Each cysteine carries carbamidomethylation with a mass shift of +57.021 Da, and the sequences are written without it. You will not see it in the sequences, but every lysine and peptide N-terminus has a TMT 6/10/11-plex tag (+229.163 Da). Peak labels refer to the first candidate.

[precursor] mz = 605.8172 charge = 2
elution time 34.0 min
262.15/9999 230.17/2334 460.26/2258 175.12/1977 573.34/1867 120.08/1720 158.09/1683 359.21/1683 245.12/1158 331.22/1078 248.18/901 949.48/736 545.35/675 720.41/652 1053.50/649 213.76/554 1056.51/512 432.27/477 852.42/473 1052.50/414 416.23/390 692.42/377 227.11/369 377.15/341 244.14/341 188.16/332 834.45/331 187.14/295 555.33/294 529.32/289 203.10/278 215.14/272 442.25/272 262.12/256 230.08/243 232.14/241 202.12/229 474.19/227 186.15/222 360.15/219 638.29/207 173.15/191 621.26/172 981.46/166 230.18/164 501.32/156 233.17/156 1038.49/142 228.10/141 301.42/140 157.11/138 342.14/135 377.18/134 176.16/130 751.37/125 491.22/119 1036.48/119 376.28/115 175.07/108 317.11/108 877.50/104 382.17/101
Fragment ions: y1 +R 175.12; y2 +S 262.15; y3 +D 377.18; y4 +N 491.22; y5 +F 638.29; y6 +L 751.37; y7 +T 852.42; b1 +E 359.21; b2 +T 460.26; b3 +L 573.34; b4 +F 720.41; b5 +N 834.45; b6 +D 949.48; y1-H2O 157.11; y1-NH3 158.09; y2-H2O 244.14; y2-NH3 245.12; y3-NH3 360.15; y4-NH3 474.19; y5-NH3 621.26; b2-H2O 442.25; b3-H2O 555.33; a1 331.22; a2 432.27; a3 545.35; a4 692.42; internal TL-CO 187.14; internal TL 215.14; internal ND 230.08; internal FN 262.12; internal NDS 317.11; internal FND 377.15; imm(F) 120.08; cleaved tag 230.17
Candidate peptides:
1. ETLFNDSR 99%
Formula: C49[13C]4H84N13[15N]O18 | Mass error: +0.5 ppm | Explained intensity: 82% | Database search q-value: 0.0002 | Source protein: GRIP1-associated protein 1 (Gripap1, Q8VD04) | Taxon: Mus musculus | Neutral mass: 1209.620 Da

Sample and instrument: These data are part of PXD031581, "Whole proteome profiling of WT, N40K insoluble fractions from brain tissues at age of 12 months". Organism(s): Mus musculus. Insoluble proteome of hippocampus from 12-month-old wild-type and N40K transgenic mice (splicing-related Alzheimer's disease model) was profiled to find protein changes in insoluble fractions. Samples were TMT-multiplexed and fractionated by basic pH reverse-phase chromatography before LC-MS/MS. Recorded for this sample: run type: fraction series; material: hippocampus; time: 12 months of age; extract: RIPA-insoluble fraction (8 M urea, 2% SDS); tmt mix: wild type and N40K transgenic; fraction: 36. Cleaved with trypsin. Measured on Q Exactive HF (HCD).